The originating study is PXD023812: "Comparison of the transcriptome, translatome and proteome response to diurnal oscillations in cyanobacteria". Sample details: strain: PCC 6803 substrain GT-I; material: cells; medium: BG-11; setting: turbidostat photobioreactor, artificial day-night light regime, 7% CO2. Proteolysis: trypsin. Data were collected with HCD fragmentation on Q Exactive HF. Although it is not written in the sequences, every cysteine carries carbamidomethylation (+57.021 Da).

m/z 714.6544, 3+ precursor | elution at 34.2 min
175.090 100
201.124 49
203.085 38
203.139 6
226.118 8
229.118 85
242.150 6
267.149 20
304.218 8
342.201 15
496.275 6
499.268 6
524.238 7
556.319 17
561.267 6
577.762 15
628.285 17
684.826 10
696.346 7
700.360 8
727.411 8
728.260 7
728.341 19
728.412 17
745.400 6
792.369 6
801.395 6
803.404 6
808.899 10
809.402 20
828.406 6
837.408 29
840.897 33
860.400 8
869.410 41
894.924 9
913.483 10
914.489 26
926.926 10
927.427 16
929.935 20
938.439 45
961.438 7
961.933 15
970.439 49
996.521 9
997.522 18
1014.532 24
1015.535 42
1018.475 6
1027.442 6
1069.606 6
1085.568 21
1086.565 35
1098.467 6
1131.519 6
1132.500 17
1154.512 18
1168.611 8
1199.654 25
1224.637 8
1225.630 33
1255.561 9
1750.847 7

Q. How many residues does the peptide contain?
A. It contains 19 residues.

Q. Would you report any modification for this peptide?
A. Yep: oxidation on M18.

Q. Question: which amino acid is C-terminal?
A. K (lysine).

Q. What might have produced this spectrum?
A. AMSDGPQSLTPDRFDETM(+15.99)K [very high, 99%]

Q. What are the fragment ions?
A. 175.090 is a2+; 203.085 is b2+; 524.238 is y4+; 577.762 is y9++; 628.285 is y10++; 684.826 is y11++; 696.346 is y12-CH4SO++; 728.341 is y12++; 792.369 is y13++; 808.899 is y14-CH4SO++; 837.408 is y15-CH4SO++; 840.897 is y14++; 860.400 is y15-H2O++; 869.410 is y15++; 894.924 is y16-CH4SO++; 926.926 is y16++; 927.427 is y16++ isotope; 938.439 is y17-CH4SO++; 961.438 is y17-H2O++; 961.933 is y17-NH3++; 970.439 is y17++; 1027.442 is y18-NH3++; 1154.512 is y9+; 1255.561 is y10+
Probable second peptide in the scan: VELATGRPGTNAGLA, charge 2, m/z 713.89; its peaks: 203.139 is y2+; 229.118 is b2+; 342.201 is b3+; 700.360 is y8+; 727.411 is b7+; 913.483 is y10+; 1014.532 is y11+; 1085.568 is y12+; 1224.637 is b13+